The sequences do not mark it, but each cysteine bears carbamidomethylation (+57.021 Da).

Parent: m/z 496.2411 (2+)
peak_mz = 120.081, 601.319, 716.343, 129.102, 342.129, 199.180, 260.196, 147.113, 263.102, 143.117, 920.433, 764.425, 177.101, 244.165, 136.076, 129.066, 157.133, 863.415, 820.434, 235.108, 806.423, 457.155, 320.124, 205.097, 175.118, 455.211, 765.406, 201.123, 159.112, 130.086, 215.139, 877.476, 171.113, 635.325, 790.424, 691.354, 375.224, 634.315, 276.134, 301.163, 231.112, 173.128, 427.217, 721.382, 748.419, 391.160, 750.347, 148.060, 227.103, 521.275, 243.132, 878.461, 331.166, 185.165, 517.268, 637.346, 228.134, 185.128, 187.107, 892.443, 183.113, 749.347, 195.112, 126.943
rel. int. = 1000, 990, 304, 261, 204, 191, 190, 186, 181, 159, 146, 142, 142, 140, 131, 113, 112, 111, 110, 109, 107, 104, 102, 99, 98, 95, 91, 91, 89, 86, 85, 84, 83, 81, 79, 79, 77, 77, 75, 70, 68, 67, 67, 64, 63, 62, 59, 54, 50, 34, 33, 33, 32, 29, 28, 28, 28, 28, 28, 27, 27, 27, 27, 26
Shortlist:
  AGFDPEDIK, probability 99%
Modifications: none
Elemental formula: C44H66N10O16
Calculated monoisotopic mass: 990.4658 Da
Precursor mass error: +1.8 ppm
Explained intensity: 62%
Bond coverage: 7 of 8
Measured neutral mass: 990.468 Da
Annotated peaks:
imm(F)	120.081
b2	129.066
y1-H2O	129.102
y1-NH3	130.086
y1	147.113
GF-CO internal	177.101
GF internal	205.097
PE internal	227.103
FD-CO internal	235.108
y2	260.196
FD internal	263.102
b3	276.134
y5++	301.163
GFD internal	320.124
DPE internal	342.129
y3	375.224
b4	391.160
PEDI internal	455.211
DPED internal	457.155
y5	601.319
y6	716.343
y7	863.415
y8	920.433

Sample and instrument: Enzymatic digestion was performed using trypsin. The data were collected using HCD fragmentation.